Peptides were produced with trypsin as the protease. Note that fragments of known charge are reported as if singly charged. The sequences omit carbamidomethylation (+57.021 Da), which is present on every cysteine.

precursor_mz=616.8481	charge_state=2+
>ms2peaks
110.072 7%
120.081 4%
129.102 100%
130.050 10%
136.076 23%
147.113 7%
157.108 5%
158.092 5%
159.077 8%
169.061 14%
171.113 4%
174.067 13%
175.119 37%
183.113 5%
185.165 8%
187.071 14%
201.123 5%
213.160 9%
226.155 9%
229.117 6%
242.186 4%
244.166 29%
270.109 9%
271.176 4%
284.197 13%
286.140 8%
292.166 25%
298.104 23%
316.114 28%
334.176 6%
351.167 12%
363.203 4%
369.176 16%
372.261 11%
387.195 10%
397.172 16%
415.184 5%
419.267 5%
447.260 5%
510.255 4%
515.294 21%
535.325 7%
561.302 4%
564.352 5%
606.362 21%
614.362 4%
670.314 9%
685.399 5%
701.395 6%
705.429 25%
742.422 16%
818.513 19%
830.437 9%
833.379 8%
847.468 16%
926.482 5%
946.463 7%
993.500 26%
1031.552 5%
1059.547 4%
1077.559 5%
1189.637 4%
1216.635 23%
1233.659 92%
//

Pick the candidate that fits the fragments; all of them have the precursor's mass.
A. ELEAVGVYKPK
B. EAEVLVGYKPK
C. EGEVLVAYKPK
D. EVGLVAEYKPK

Option C: EGEVLVAYKPK. Matched fragment ions of the b and y series: 4 for A, 4 for B, 10 for C and 6 for D.

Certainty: 0.99
Peak assignments: y1-H2O 129.10 | imm Y 136.08 | y1 147.11 | a2 159.08 | b2-H2O 169.06 | b2 187.07 | y2-H2O 226.16 | y2 244.17 | LVA internal 284.20 | GEV internal 286.14 | b3-H2O 298.10 | b3 316.11 | VAY internal 334.18 | AYK internal 363.20 | y3 372.26 | b4-H2O 397.17 | b4 415.18 | LVAY internal 447.26 | b5-H2O 510.26 | y4 535.33 | y5 606.36 | y6 705.43 | y7 818.51